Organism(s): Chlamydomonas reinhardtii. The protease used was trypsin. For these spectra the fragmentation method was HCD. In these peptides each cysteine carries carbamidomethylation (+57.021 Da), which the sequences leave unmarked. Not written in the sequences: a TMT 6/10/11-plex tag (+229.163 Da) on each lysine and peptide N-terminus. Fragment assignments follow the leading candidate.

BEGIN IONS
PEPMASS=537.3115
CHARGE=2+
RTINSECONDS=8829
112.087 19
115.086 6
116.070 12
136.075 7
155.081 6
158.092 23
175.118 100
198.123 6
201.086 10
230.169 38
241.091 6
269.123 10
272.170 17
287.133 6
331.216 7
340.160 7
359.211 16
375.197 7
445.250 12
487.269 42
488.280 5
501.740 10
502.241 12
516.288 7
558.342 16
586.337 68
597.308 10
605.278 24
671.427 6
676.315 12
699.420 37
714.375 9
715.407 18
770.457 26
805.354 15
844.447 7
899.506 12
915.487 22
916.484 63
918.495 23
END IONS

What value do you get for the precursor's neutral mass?
1072.608 Da, the result of (m/z minus 1.00728) times 2.

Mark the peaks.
[(175.118, "y1 +R"), (375.197, "y3 +AE"), (488.280, "y4 +I"), (715.407, "y6 +QV"), (359.211, "b1 +E"), (487.269, "b2 +Q"), (586.337, "b3 +V"), (699.420, "b4 +I"), (770.457, "b5 +A"), (899.506, "b6 +E"), (158.092, "y1-NH3"), (287.133, "y2-NH3"), (331.216, "a1"), (558.342, "a3"), (671.427, "a4"), (201.086, "int AE"), (112.087, "imm. R-NH3"), (230.169, "tag ion")]

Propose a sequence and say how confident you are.
1. EQVIAER | 0.99

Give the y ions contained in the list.
y1, y3, y4 and y6.

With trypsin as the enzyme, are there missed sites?
Missed sites: 0.